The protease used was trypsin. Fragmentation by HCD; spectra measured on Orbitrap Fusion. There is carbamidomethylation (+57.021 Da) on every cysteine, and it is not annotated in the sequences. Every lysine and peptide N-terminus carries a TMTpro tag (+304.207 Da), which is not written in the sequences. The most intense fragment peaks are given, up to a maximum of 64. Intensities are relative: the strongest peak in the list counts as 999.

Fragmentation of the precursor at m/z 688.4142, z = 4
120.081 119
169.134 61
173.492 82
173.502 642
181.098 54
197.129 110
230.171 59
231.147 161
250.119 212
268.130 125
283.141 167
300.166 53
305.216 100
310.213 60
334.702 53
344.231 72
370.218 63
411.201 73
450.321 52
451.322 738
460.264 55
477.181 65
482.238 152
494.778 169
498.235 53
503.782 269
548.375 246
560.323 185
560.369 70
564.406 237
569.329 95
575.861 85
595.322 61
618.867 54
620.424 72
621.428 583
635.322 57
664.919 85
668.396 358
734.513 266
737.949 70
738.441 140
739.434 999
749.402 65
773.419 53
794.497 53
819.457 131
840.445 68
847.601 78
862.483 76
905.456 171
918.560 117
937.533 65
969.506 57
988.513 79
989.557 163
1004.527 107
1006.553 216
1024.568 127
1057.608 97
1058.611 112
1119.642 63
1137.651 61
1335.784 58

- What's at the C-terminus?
  It is lysine (K).

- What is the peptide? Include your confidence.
  YTVAPTSLVVSPGQQALLGLK, 0.99

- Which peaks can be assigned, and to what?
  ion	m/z
internal PGQ	283.141
intact tag	305.216
internal PGQQ	411.201
y1	451.322
internal PGQQA	482.238
y2	564.406
b2	569.329
internal PGQQAL	595.322
y3	621.428
y10^2+	664.919
b3	668.396
y4	734.513
b4	739.434
y5	847.601
b6	937.533
b7-H2O	1006.553
b7	1024.568
b8-H2O	1119.642
b8	1137.651
b10	1335.784

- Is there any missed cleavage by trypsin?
  The peptide contains none.

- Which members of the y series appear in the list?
  y1, y2, y3, y4, y5 and y10.

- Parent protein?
  Transmembrane protein 209 (Tmem209, Q8BRG8), residues 88 to 108.

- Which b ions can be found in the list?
  b2, b3, b4, b6, b7, b8 and b10.